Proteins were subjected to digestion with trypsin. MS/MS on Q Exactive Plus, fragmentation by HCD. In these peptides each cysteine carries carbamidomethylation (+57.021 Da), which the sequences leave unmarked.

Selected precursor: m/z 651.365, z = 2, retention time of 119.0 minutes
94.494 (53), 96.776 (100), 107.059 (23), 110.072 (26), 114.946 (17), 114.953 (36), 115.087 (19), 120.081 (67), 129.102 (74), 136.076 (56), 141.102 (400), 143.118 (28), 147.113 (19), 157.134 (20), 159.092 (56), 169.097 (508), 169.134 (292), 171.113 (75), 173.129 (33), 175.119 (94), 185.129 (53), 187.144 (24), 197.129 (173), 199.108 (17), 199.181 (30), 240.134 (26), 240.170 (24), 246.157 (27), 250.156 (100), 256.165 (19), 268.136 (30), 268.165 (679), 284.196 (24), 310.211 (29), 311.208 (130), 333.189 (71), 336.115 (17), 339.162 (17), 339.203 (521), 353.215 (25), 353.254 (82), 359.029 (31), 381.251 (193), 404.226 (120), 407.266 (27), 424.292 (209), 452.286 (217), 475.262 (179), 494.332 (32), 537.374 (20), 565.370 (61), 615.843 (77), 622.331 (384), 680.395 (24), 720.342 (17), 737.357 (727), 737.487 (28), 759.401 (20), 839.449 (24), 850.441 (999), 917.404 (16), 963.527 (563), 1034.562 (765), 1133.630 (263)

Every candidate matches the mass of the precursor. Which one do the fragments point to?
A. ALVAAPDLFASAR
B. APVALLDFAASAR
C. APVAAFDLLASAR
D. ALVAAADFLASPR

B

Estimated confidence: 0.99
What each peak is: 175.12: y1 | 246.16: y2 | 333.19: y3 | 404.23: y4 | 475.26: y5 | 622.33: y6 | 737.36: y7 | 850.44: y8 | 963.53: y9 | 1034.56: y10 | 1133.63: y11 | 615.84: y12²⁺ | 169.10: b2 | 268.17: b3 | 339.20: b4 | 452.29: b5 | 565.37: b6 | 680.40: b7 | 250.16: b3-H2O | 141.10: a2 | 240.17: a3 | 311.21: a4 | 424.29: a5 | 537.37: a6 | 143.12: int(VA-CO) | 157.13: int(AL-CO) | 169.13: int(PV-CO) | 171.11: int(VA) | 185.13: int(AL) | 197.13: int(PV) | 284.20: int(VAL) | 381.25: int(PVAL) | 494.33: int(PVALL) | 120.08: immonium F